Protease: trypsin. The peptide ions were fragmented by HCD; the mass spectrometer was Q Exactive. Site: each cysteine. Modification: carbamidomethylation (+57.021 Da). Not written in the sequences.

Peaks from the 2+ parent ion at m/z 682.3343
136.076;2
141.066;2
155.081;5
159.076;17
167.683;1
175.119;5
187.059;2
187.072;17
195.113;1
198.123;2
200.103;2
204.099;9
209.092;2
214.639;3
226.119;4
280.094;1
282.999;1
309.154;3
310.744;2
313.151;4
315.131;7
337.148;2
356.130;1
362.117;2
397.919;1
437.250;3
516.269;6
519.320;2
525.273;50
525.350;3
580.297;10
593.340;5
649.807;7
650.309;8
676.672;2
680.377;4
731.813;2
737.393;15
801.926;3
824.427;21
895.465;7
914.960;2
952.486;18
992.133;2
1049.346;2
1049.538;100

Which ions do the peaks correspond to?
175.119 = y1 +R | 437.250 = y3 +YV | 593.340 = y5 +GV | 680.377 = y6 +S | 737.393 = y7 +G | 824.427 = y8 +S | 895.465 = y9 +A | 952.486 = y10 +G | 1049.538 = y11 +P | 525.273 = y11(2+) | 187.072 = b2 +DA | 315.131 = b3 +Q | 516.269 = y11-H2O(2+) | 580.297 = y12-H2O(2+) | 159.076 = a2 | 155.081 = internal PG | 198.123 = internal QP-CO | 200.103 = internal AQ | 226.119 = internal QP | 313.151 = internal PGAS | 136.076 = imm(Y)

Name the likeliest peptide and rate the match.
DAQPGASGSGVYVR
Match confidence: confident, 99%

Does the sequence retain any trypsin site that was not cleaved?
No missed sites.